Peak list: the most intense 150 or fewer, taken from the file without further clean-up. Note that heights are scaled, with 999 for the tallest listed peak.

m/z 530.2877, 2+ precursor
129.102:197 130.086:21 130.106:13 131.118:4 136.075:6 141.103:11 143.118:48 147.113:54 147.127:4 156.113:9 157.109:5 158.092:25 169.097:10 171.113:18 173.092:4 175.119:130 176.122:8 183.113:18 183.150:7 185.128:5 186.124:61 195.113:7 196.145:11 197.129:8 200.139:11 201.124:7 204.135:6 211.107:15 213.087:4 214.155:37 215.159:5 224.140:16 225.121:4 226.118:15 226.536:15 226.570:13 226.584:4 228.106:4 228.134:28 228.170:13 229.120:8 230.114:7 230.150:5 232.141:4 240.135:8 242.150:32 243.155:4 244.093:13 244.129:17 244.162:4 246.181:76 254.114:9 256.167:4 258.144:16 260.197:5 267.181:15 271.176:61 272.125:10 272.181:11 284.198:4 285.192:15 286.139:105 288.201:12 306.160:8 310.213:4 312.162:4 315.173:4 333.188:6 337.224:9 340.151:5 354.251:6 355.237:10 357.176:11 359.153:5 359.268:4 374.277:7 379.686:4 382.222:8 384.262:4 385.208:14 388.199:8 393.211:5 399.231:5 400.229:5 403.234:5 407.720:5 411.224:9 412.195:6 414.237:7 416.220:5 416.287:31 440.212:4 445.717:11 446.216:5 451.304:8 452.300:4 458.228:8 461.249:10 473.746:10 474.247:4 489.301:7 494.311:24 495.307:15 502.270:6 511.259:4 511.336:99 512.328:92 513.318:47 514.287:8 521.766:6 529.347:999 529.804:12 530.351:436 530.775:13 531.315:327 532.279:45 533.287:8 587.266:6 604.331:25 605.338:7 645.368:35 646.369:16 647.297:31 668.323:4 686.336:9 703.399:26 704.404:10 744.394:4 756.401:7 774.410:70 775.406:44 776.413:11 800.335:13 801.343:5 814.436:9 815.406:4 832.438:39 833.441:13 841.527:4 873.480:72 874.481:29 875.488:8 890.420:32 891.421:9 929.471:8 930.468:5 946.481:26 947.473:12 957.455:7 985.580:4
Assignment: LNEVDDKVK (prob. 99%)
Mods: none
Formula: C45H78N12O17
Mass error: +0.1 ppm
Matched intensity: 15%
Backbone bonds with an ion: 8 of 8
Species: Fervidobacterium pennivorans
Identified fragments: 147.113: y1, 246.181: y2, 374.277: y3, 489.301: y4, 604.331: y5, 703.399: y6, 832.438: y7, 946.481: y8, 473.746: y8++, 228.134: b2, 357.176: b3, 129.102: y1-H2O, 130.086: y1-NH3, 228.170: y2-H2O, 814.436: y7-H2O, 815.406: y7-NH3, 407.720: y7-H2O++, 211.107: b2-NH3, 340.151: b3-NH3, 200.139: a2, 130.106: y1-H2O isotope, 474.247: y8++ isotope, 605.338: y5 isotope, 704.404: y6 isotope, 833.441: y7 isotope
Probably co-isolated: GIDKDEVER/2 at m/z 530.77, with 171.113: b2, 175.119: y1, 286.139: b3, 414.237: b4, 647.297: y5, 890.420: y7

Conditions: Species of origin: Fervidobacterium pennivorans DSM 9078. Experimental condition: strain: DSM 9078; genome: CP003260. The enzyme used for digestion was trypsin. The peptides were measured on Orbitrap Exploris 480.